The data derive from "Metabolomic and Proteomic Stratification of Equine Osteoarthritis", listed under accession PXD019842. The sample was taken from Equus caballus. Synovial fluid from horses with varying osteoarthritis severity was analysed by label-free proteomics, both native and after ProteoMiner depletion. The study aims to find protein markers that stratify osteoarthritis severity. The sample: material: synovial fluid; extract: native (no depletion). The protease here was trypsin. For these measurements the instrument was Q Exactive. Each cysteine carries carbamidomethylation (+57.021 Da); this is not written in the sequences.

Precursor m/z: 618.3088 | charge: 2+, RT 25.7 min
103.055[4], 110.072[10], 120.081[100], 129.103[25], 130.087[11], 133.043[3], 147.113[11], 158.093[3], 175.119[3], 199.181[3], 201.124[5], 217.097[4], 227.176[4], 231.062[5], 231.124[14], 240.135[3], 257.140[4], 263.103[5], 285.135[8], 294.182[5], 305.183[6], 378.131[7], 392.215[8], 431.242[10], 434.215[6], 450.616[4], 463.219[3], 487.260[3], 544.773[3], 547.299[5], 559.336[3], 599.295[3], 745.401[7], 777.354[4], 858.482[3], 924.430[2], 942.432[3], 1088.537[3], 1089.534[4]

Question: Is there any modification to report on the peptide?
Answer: Modified: yes (deamidation on N2).

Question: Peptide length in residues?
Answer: 10 amino acid residues.

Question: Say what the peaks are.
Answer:
120.081,imm F
129.103,y1-H2O
147.113,y1
130.087,y1-NH3
110.072,imm H
431.242,y3
285.135,internal-HF
745.401,y6
378.131,b3
294.182,y2
231.062,internal-N(deam)D
263.103,b2
257.140,internal-HF-CO
1089.534,y9 iso1
858.482,y7
942.432,b8
1088.537,y9
559.336,y4
544.773,y9 2+
487.260,y8 2+
924.430,b8-H2O

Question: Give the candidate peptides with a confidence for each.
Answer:
1. FN(deam)DLGEKHFK, 99%

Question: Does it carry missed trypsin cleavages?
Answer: 1, located after K7.